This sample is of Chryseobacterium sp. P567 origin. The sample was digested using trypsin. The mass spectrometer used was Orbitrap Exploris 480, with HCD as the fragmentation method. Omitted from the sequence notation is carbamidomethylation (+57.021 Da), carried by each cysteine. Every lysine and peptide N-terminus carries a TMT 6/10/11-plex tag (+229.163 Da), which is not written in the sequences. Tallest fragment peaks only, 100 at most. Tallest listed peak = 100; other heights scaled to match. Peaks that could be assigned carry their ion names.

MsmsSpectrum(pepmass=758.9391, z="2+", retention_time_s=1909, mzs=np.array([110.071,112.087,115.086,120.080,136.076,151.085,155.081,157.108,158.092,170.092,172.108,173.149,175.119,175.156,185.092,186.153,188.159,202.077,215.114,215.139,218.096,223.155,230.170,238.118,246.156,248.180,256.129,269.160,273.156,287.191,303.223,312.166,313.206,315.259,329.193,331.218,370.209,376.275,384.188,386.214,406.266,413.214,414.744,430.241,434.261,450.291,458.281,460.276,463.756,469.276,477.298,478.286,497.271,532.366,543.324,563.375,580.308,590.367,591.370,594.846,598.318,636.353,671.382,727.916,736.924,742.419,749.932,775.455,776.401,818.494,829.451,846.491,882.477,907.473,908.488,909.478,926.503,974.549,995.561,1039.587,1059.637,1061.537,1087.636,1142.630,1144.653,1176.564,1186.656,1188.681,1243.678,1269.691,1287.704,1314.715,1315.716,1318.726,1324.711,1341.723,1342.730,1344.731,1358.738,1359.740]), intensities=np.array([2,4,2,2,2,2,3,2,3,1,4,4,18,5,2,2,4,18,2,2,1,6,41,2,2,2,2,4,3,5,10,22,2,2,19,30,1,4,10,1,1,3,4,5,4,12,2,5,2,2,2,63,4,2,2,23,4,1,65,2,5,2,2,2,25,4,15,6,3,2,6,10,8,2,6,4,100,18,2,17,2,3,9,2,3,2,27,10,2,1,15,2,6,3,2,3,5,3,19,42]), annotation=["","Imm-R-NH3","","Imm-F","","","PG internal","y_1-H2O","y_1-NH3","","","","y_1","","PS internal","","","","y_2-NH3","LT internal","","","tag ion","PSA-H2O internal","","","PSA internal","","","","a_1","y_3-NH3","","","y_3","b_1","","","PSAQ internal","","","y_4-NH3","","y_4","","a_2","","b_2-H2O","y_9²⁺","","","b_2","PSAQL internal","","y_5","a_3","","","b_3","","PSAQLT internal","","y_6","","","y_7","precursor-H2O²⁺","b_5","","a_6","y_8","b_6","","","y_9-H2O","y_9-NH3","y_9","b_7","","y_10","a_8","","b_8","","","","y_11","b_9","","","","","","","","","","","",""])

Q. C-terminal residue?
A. Arginine [R].

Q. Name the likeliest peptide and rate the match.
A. TFIPSAQLTPGR
Certainty: secure
Competing matches: none found

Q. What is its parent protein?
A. Cyanophycin synthetase (cphA, A0AAD1DVC7, Chryseobacterium indologenes), residues 714 to 725; it is shared, with other genes numbering 3.

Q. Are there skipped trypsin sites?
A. None.

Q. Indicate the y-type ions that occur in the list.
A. y1, y3, y4, y5, y6, y7, y8, y9, y10 and y11.